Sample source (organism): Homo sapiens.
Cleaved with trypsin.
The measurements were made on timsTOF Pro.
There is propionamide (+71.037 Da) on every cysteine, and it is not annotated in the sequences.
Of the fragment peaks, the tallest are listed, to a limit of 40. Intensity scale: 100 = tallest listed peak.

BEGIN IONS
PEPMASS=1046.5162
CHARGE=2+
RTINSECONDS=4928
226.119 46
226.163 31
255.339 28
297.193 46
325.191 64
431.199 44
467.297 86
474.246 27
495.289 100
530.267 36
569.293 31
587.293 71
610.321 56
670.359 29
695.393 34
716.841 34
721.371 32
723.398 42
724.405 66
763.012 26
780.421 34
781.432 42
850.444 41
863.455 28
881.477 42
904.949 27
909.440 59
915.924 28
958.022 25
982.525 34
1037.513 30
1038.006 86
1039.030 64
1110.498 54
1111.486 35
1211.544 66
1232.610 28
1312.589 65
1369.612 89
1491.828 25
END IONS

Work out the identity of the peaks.
mz,ion
431.20,y3 +FQH
530.27,y4 +V
587.29,y5 +G
1110.50,y9
1211.54,y10 +T
1312.59,y11 +T
1369.61,y12 +G
226.12,b3 +GPA
325.19,b4 +V
495.29,b6 +GI
610.32,b7 +D
723.40,b8 +L
780.42,b9 +G
881.48,b10 +T
982.53,b11 +T
1232.61,b13 +YS
863.46,b10-H2O
297.19,a4
467.30,a6
1037.51,parent-H2O^2
1038.01,parent-NH3^2

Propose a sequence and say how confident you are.
* GPAVGIDLGTTYSCVGVFQH | fairly high

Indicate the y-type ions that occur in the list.
y3, y4, y5, y9, y10, y11 and y12.

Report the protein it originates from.
Heat shock cognate 71 kDa protein (HSPA8, P11142), residues 4 to 23.

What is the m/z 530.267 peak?
You are looking at y4 at m/z 530.267, which corresponds to the last 4 residues (VFQH), charge 1+.

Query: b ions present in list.
b3, b4, b6, b7, b8, b9, b10, b11 and b13.